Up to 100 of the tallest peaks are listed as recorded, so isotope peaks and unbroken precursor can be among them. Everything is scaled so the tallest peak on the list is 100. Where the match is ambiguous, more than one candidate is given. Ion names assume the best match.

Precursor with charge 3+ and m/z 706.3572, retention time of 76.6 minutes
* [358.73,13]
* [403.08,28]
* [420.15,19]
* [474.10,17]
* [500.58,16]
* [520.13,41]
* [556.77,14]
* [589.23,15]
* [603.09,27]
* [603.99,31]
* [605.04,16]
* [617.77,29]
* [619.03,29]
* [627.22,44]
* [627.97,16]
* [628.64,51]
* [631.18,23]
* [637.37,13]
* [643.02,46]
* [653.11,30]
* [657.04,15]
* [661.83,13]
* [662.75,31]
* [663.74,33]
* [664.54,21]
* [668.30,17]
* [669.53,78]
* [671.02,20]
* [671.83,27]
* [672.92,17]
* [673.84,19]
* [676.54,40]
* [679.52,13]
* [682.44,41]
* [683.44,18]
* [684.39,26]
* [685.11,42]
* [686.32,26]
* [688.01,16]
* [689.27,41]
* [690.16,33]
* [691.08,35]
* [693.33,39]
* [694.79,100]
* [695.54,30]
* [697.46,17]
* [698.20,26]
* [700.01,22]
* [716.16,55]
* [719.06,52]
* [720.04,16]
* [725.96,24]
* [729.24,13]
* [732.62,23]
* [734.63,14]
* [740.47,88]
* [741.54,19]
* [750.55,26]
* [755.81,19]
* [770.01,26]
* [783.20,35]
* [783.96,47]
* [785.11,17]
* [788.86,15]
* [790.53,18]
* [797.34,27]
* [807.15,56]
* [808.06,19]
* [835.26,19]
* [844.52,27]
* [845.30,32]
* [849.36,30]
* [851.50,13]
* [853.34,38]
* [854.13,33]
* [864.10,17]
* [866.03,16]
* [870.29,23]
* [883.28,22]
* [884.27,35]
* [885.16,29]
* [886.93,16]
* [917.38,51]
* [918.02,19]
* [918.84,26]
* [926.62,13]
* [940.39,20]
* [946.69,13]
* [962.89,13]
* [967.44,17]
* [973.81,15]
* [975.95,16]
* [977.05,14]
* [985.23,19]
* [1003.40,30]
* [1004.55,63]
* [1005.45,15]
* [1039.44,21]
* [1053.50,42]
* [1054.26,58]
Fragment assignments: y_4 at 420.15, y_11^2 at 589.23, y_12^2 +G at 617.77, y_13^2 +E at 682.44, y_16^2 +QIT at 853.34, y_17^2 +Q at 917.38, b_9 at 940.39, b_10 +V at 1039.44, b_10^2 at 520.13, b_13^2 +NNM at 700.01
Proposed peptide: (ac)-AAVQQITEGVNNMSIVDSAK (near certain, 99%)
Mods: acetylation on the N-terminus | Molecular formula: C88H149N25O33S | Error: +1.3 ppm | Intensity explained: 11% | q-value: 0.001 | Residues the ladder does not order: A1-V3, Q5-T7, N11-M13, S14-V16, D17-K20

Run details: Proteolysis was carried out with trypsin. The fragments were produced by CID. The fragment scans are low resolution (about ±0.5 m/z).